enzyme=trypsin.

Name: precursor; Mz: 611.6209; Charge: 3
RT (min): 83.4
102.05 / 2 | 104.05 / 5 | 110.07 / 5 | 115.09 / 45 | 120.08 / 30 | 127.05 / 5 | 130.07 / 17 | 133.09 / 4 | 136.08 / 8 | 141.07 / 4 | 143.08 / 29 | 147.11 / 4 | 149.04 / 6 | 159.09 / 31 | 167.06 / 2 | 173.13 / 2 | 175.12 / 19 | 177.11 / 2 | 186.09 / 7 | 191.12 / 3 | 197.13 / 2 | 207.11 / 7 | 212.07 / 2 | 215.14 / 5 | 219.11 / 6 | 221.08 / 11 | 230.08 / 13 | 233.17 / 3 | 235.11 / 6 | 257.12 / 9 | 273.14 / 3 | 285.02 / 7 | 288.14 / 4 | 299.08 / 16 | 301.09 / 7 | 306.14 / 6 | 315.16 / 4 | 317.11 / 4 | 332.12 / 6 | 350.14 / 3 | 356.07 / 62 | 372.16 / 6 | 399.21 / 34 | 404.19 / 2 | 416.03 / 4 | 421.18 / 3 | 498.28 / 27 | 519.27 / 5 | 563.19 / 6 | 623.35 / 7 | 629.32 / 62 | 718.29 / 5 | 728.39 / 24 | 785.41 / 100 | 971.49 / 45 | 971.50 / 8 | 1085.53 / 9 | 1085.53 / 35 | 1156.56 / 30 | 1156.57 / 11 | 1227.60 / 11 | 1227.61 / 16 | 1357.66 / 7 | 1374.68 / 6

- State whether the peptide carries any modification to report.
  Nope.

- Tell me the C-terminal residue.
  Arginine (R)

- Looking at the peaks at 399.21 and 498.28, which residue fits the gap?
  The step is 99.07; valine (V) has residue mass 99.07 and matches it.

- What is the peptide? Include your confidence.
  AANDSFAANWGVMVSHR [99%]

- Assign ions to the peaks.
  785.41 is y_7, 629.32 is y_5, 971.49 is y_8, 115.09 is a_2, 1085.53 is y_9, 399.21 is y_3, 159.09 is immonium W, 120.08 is immonium F, 143.08 is b_2, 498.28 is y_4, 728.39 is y_6, 175.12 is y_1, 230.08 is int ND, 1227.60 is y_11, 1156.57 is y_10, 257.12 is b_3, 1357.66 is y_12-NH3, 207.11 is int SF-CO, 186.09 is int AN, 372.16 is b_4, 235.11 is int SF, 219.11 is int FA, 332.12 is int DSF-H2O, 306.14 is int SFA, 1374.68 is y_12, 110.07 is immonium H, 104.05 is immonium M, 315.16 is y_5++, 317.11 is int NDS, 288.14 is int GVM, 350.14 is int DSF, 191.12 is int FA-CO, 404.19 is int FAAN